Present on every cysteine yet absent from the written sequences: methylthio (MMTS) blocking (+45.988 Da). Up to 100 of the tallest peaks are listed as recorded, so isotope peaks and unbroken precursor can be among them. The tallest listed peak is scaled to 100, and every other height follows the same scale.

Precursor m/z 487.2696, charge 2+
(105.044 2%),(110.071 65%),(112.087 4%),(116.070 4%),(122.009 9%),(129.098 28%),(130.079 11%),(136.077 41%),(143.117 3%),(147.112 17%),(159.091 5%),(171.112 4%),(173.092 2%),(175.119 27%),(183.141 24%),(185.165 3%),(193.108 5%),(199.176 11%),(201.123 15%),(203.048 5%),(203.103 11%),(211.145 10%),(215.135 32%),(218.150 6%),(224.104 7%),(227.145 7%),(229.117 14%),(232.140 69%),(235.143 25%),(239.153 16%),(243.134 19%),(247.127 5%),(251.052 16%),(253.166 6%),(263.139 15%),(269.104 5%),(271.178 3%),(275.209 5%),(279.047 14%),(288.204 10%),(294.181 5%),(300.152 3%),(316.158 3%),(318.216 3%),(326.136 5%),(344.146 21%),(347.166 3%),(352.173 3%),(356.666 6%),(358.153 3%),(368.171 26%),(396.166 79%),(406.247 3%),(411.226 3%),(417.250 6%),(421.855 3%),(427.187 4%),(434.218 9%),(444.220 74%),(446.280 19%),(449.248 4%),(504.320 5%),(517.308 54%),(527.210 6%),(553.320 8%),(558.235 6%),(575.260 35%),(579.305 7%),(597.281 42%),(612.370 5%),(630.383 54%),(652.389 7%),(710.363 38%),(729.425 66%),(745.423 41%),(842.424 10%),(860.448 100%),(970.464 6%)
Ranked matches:
1) LN[Deamidated]DLASAIR, probability 0.99
Matched intensity: 22% | Bond coverage: 6 of 8 | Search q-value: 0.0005 | Observed mass: 972.525 Da
Fragment matches: immonium R-NH3 (112.087), y1 (175.119), a2 (201.123), b2 (229.117), y2-NH3 (271.178), y2 (288.204), b3-H2O (326.136), b3 (344.146), y5 (517.308), y7 (745.423), y8 (860.448)

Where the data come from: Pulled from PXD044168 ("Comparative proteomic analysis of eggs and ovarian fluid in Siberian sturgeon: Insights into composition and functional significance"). Species of origin: Acipenser baerii. The proteins had been digested by trypsin. For these measurements the instrument was Orbitrap Exploris 480.